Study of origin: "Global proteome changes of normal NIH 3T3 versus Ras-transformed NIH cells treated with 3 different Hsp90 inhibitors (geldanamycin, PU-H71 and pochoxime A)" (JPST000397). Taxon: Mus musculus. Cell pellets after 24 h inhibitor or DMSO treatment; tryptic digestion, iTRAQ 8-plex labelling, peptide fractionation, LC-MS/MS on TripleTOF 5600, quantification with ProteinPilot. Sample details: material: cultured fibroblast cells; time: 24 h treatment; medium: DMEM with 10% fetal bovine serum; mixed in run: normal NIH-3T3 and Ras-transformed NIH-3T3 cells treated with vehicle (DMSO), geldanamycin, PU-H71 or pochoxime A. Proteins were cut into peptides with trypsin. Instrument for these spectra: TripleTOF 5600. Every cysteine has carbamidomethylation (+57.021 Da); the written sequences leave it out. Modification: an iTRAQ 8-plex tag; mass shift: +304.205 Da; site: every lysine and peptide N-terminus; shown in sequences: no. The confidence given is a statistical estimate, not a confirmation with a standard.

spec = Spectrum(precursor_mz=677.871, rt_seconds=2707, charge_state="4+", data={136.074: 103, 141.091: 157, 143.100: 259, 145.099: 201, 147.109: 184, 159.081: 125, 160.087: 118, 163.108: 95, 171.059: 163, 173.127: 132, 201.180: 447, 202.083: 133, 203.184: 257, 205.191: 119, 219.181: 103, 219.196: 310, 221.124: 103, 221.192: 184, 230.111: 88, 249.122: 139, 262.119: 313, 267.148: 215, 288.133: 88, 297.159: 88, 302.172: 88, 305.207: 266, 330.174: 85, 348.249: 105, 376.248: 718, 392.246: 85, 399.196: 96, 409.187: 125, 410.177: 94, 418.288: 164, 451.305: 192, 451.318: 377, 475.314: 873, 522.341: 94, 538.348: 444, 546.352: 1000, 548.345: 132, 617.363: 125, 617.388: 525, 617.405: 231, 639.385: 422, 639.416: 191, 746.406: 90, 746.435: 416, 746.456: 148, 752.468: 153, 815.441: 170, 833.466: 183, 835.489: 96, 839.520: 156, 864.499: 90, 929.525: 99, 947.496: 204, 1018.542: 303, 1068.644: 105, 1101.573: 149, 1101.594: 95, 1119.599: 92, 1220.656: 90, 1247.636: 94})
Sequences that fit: {"AVAAESNATFFNISAASLTSK": 0.99}
Mods: only the fixed ones; Formula: C106[13C]14H194N30[15N]2O38; Share of listed intensity explained: 54%; Cleavages seen: 13 of 20; From protein: Spastin (Spast, Q9QYY8); Protein's organism: Mus musculus
Fragment annotation: b3 = 546.352, b2 = 475.314, b1 = 376.248, b4 = 617.388, y2 = 538.348, y10-H2O(2+) = 639.385, b5 = 746.435, y1 = 451.318, internal-FN = 262.119, b8 = 1018.542, b7 = 947.496, b6 = 833.466, b6-H2O = 815.441, y5 = 839.520, y4 = 752.468, internal-TF = 249.122, internal-SN = 202.083, internal-FFN = 409.187, a1 = 348.249, b9-H2O = 1101.594, b9 = 1119.599, internal-SLT = 302.172, internal-SAA = 230.111